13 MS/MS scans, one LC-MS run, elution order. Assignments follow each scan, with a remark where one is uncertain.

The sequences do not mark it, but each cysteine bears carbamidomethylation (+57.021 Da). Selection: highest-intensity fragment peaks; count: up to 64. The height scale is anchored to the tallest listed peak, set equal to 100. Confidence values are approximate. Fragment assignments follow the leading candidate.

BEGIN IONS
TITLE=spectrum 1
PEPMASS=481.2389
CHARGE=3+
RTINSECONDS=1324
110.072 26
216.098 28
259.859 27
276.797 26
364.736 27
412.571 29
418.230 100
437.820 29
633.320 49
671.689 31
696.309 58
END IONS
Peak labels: 110.072 = imm H, 216.098 = internal-TN, 418.230 = y4, 633.320 = y6, 696.309 = b7
Leading candidate: STAHGNQLTNPSSK
Est. probability: 60%
Lower-ranked matches: -

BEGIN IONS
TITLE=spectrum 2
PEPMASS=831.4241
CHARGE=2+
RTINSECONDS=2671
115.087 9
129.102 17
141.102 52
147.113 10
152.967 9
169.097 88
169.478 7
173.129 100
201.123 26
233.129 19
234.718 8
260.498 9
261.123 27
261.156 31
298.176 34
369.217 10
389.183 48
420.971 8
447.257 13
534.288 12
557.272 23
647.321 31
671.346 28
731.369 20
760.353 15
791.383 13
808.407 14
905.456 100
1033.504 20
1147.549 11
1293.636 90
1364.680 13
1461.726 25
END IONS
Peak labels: 129.102 = y1-H2O, 141.102 = internal-PA-CO, 147.113 = y1, 169.097 = internal-PA, 173.129 = a2, 201.123 = b2, 233.129 = internal-PY-CO, 261.123 = internal-PY, 261.156 = y2, 298.176 = b3, 369.217 = b4, 389.183 = internal-PYQ, 447.257 = y4, 534.288 = y5, 557.272 = internal-PAPYQ, 647.321 = y11++, 671.346 = y6, 731.369 = y13++, 760.353 = internal-PYQPHH, 791.383 = y7-NH3, 808.407 = y7, 905.456 = y8, 1293.636 = y11, 1364.680 = y12, 1461.726 = y13
Leading candidate: SLPAPYQPHHSSVNK
Est. probability: 99%
Lower-ranked matches: -

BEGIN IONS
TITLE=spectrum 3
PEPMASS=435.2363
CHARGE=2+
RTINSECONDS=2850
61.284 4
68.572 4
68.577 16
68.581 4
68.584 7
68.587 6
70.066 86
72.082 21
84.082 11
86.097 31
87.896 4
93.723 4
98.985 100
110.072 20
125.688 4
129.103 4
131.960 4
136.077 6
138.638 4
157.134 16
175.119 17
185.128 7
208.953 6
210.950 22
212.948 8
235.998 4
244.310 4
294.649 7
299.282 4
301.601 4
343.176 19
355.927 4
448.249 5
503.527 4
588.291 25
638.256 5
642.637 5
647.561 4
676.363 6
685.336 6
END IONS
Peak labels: 70.066 = imm P, 86.097 = imm L/I, 157.134 = a2, 175.119 = y1, 185.128 = b2, 294.649 = y6++, 343.176 = y7++, 588.291 = y6
Leading candidate: LAPPAGGMR
Est. probability: 90%
Lower-ranked matches: -

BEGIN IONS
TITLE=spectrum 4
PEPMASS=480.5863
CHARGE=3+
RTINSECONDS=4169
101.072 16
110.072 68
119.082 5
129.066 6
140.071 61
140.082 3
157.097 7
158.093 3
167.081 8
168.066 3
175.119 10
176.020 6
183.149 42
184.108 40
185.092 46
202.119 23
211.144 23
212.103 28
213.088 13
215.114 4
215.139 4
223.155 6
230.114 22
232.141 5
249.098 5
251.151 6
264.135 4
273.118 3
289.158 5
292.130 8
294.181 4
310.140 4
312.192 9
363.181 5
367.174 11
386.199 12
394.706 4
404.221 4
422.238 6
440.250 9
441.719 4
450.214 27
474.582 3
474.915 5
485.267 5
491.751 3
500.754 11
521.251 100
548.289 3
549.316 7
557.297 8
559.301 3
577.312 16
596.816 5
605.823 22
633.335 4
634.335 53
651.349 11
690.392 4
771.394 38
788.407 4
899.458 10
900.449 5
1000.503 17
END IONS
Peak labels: 101.072 = a1, 110.072 = imm H, 158.093 = y1-NH3, 175.119 = y1, 183.149 = internal-PL-CO, 202.119 = a2, 211.144 = internal-PL, 212.103 = b2-H2O, 213.088 = b2-NH3, 215.114 = y2-NH3, 215.139 = internal-LT, 223.155 = internal-HI-CO, 230.114 = b2, 232.141 = y2, 251.151 = internal-HI, 294.181 = internal-TPL-H2O, 310.140 = b3-NH3, 312.192 = internal-TPL, 363.181 = y3, 367.174 = internal-TQH, 386.199 = y7++, 394.706 = b7-H2O++, 404.221 = y11+++, 422.238 = b4-H2O, 440.250 = b4, 441.719 = y8-NH3++, 450.214 = y4, 474.582 = p-H2O+++, 474.915 = p-NH3+++, 491.751 = y9-H2O++, 500.754 = y9++, 521.251 = y5, 548.289 = y10-H2O++, 557.297 = y10++, 577.312 = internal-PLTQH, 596.816 = y11-H2O++, 605.823 = y11++, 634.335 = y6, 651.349 = b6-H2O, 690.392 = internal-PLTQHI, 771.394 = y7, 788.407 = b7-H2O, 899.458 = y8, 1000.503 = y9
Leading candidate: QTPLTQHIASMGR
Est. probability: 99%
Lower-ranked matches: -

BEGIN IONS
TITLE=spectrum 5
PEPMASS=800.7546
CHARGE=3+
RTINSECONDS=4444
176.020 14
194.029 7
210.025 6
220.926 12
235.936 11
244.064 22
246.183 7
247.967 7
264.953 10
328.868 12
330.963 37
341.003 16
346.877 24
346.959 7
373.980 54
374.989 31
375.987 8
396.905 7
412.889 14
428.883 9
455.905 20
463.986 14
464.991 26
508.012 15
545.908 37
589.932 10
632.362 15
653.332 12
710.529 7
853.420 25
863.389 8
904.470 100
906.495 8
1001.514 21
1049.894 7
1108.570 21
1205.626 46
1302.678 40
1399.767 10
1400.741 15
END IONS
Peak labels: 246.183 = y2, 632.362 = y6, 653.332 = b5, 904.470 = b8, 1001.514 = b9, 1108.570 = y11, 1205.626 = y12, 1302.678 = y13
Leading candidate: GIYRYPPGPPPPPGAHNPTSTVK
Est. probability: 90%
Lower-ranked matches: -

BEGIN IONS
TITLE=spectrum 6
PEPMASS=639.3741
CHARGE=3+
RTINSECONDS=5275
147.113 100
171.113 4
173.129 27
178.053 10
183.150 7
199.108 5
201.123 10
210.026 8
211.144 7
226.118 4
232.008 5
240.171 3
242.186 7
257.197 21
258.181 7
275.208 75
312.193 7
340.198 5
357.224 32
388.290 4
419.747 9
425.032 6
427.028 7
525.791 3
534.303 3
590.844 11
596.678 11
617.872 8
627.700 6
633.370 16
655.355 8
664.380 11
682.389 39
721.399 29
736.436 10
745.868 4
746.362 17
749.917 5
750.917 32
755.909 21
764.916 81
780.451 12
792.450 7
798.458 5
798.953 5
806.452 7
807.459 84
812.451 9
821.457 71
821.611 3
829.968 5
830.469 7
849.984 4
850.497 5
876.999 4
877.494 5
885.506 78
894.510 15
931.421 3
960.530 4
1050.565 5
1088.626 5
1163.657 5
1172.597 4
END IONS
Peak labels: 147.113 = y1, 173.129 = a2, 183.150 = internal-PL-CO, 201.123 = b2, 211.144 = internal-PL, 242.186 = internal-IK, 257.197 = y2-H2O, 258.181 = y2-NH3, 275.208 = y2, 340.198 = b3-NH3, 357.224 = b3, 388.290 = y3, 419.747 = b7++, 525.791 = b9-NH3++, 534.303 = b9++, 590.844 = b10++, 617.872 = y10++, 633.370 = p-H2O+++, 664.380 = b11++, 682.389 = b6, 721.399 = b12++, 736.436 = y6, 755.909 = b13-H2O++, 764.916 = b13++, 780.451 = y13++, 812.451 = b14-H2O++, 821.457 = b14++, 849.984 = y14-NH3++, 876.999 = b15-NH3++, 877.494 = b15-NH3++ isotope, 885.506 = b15++, 1050.565 = b9-NH3, 1163.657 = b10-NH3
Leading candidate: SLRPLDRQTIFNSIKK
Est. probability: 99%
Lower-ranked matches: -

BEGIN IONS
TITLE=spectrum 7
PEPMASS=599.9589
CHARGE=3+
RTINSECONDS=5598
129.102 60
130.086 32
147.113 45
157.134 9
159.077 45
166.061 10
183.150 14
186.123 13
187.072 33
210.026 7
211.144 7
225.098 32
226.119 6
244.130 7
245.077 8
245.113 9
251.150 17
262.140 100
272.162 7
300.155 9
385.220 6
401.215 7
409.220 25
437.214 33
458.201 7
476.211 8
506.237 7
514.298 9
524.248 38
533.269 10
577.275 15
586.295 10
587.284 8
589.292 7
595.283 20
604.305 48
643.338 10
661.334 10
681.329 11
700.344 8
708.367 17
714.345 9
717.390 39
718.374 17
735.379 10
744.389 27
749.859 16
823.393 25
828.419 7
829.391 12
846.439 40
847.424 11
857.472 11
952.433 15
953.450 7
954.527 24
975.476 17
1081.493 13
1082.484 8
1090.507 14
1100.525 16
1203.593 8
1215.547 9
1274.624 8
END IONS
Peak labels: 129.102 = y1-H2O, 130.086 = y1-NH3, 147.113 = y1, 159.077 = a2, 187.072 = b2, 225.098 = internal-HS, 244.130 = y2-H2O, 245.077 = internal-DE, 245.113 = y2-NH3, 251.150 = internal-IH, 262.140 = y2, 272.162 = a3, 300.155 = b3, 409.220 = a4, 437.214 = b4, 458.201 = internal-ARDD, 506.237 = b5-H2O, 524.248 = b5, 533.269 = y4, 577.275 = b6-H2O, 586.295 = y5-H2O, 587.284 = y5-NH3, 595.283 = b6, 604.305 = y5, 681.329 = y12++, 708.367 = b7, 717.390 = y6, 749.859 = y13++, 823.393 = b8, 828.419 = y7-H2O, 846.439 = y7, 952.433 = b9, 975.476 = y8, 1090.507 = y9, 1203.593 = y10, 1274.624 = y11
Leading candidate: DAIHSALDEELARDDK
Est. probability: 99%
Lower-ranked matches: -
Likely interfering peptide: RLDFEGKPLTELPER, 3+, precursor 600.66. Ions: 385.220 = b3, 401.215 = y3, 514.298 = y4, 643.338 = y5, 661.334 = b5, 744.389 = y6, 857.472 = y7, 954.527 = y8

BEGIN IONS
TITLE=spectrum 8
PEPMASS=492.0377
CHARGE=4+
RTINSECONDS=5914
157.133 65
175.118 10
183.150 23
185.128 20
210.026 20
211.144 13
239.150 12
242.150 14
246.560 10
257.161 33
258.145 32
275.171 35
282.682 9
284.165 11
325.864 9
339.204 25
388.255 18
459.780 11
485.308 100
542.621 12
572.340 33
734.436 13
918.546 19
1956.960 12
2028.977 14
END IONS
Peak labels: 157.133 = a2, 183.150 = internal-PI-CO, 185.128 = b2, 211.144 = internal-PI, 242.150 = internal-IQ, 257.161 = y2-H2O, 258.145 = y2-NH3, 275.171 = y2, 339.204 = b6++, 388.255 = y3, 459.780 = b9++, 485.308 = y4, 572.340 = y5, 734.436 = b7, 918.546 = b9
Leading candidate: ALKNIHGAIFTNLSPIQK
Est. probability: 90%
Lower-ranked matches: -

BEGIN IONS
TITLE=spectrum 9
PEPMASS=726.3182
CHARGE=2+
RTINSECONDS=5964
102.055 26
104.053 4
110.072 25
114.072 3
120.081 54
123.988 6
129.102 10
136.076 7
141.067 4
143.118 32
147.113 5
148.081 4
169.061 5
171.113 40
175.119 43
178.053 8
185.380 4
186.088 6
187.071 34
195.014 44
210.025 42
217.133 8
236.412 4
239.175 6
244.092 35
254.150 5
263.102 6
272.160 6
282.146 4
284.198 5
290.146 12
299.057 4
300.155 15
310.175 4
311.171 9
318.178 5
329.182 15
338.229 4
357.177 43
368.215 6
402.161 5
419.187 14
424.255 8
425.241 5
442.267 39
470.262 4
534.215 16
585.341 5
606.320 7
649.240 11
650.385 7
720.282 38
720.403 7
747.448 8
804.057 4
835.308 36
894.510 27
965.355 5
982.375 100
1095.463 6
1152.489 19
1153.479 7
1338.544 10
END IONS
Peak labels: 102.055 = imm E, 120.081 = imm F, 143.118 = a2, 169.061 = internal-GE-H2O, 171.113 = b2, 175.119 = y1, 187.071 = internal-GE, 244.092 = internal-GEG, 263.102 = internal-FD, 272.160 = a3, 282.146 = b3-H2O, 290.146 = y2, 300.155 = b3, 329.182 = a4, 357.177 = b4, 402.161 = y3-NH3, 419.187 = y3, 442.267 = a5, 470.262 = b5, 534.215 = y4, 649.240 = y5, 720.282 = y6, 835.308 = y7, 965.355 = y8-NH3, 982.375 = y8, 1095.463 = y9, 1152.489 = y10, 1338.544 = y12
Leading candidate: LGEGIFDADDEDR
Est. probability: 99%
Lower-ranked matches: -

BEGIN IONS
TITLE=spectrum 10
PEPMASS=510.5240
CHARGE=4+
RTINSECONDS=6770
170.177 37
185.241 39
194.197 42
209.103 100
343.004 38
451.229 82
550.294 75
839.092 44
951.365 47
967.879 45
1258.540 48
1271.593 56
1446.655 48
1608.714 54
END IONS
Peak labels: 209.103 = b2, 451.229 = y3, 550.294 = y4
Leading candidate: AHLPTRPLPDYEVVFER
Est. probability: 60%
Lower-ranked matches: -

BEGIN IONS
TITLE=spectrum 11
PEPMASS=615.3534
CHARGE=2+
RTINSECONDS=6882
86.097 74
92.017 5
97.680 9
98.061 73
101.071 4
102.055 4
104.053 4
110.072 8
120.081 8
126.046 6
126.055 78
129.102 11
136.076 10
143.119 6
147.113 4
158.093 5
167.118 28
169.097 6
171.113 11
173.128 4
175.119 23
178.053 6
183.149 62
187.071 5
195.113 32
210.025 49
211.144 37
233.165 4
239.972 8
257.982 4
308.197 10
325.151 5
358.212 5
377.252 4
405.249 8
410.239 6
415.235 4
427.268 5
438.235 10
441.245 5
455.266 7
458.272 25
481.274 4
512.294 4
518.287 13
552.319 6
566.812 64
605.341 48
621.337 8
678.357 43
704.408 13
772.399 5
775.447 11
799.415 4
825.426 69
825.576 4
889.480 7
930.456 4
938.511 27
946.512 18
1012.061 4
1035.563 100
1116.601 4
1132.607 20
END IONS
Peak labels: 86.097 = imm L/I, 120.081 = imm F, 143.119 = a2, 158.093 = y1-NH3, 171.113 = b2, 175.119 = y1, 415.235 = internal-AVPF, 427.268 = a5, 438.235 = b5-NH3, 455.266 = b5, 605.341 = y5, 704.408 = y6, 775.447 = y7, 938.511 = b10-H2O, 946.512 = y9
Leading candidate: LGLGNAVPFSVR
Est. probability: 90%
Lower-ranked matches: LGLGNAVFPSVR (prob. 5%)
Two adjacent residues could be the other way round.

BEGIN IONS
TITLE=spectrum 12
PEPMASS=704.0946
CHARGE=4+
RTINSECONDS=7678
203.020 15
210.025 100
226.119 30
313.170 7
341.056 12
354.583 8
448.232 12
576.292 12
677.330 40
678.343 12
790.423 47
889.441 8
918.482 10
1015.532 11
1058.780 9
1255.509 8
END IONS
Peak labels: 448.232 = y3, 576.292 = y4, 790.423 = y6, 918.482 = y7, 1015.532 = y8
Leading candidate: TTTHKWSHWDQYLNPQITQSWR
Est. probability: 90%
Lower-ranked matches: -

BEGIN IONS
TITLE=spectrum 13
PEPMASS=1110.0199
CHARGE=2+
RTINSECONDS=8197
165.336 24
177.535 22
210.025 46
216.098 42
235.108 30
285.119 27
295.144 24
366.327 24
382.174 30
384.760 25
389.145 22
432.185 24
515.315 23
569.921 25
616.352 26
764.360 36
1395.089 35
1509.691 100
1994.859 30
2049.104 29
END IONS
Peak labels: 216.098 = b2, 285.119 = b3-H2O, 382.174 = internal-SFF, 432.185 = b4-H2O, 764.360 = y7, 1509.691 = y13
Leading candidate: SQSFFLPEENYITGDWTGK
Est. probability: 60%
Lower-ranked matches: -

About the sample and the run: Species listed for the study: Leishmania tarentolae and Trypanosoma cruzi cruzi. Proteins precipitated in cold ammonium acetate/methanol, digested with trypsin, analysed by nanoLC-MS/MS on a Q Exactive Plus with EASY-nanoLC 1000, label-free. Protein digestion was performed with trypsin.